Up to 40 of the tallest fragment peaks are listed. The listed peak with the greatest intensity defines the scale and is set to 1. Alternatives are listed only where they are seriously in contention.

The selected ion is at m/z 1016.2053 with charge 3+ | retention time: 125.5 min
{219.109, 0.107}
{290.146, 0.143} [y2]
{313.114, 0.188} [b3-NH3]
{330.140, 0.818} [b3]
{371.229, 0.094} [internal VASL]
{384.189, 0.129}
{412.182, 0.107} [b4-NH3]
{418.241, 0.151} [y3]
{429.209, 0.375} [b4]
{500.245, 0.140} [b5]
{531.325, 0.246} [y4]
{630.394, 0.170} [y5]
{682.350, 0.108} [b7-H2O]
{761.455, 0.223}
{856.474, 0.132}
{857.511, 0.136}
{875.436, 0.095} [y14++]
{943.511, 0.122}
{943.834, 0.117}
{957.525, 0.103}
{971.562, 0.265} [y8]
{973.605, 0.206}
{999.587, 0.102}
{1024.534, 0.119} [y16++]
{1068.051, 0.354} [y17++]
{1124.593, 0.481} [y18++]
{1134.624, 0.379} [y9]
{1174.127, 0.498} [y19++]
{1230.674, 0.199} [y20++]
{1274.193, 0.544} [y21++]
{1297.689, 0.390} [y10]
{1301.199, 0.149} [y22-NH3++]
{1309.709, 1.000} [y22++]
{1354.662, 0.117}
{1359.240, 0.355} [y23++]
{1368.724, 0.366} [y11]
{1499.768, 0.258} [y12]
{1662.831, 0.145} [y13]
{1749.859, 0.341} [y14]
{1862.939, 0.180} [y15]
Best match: SNQVASLVISK(cam)LSYMAYYNNLVLKDR [90%]
Modifications: carbamidomethylation on K11
Calculated monoisotopic mass: 3045.5957 Da
Error: -0.5 ppm
Explained intensity: 85%
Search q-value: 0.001
Source protein: Vitellogenin (NEMVEDRAFT_v1g205229, A7S177)
Measured neutral mass: 3045.594 Da
Residues the ladder does not order: S1-Q3, N19-L21, D25-R26

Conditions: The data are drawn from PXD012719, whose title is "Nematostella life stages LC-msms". Sample from Nematostella vectensis. For digestion, trypsin was used. For these measurements the instrument was Q Exactive and fragmentation was done by HCD.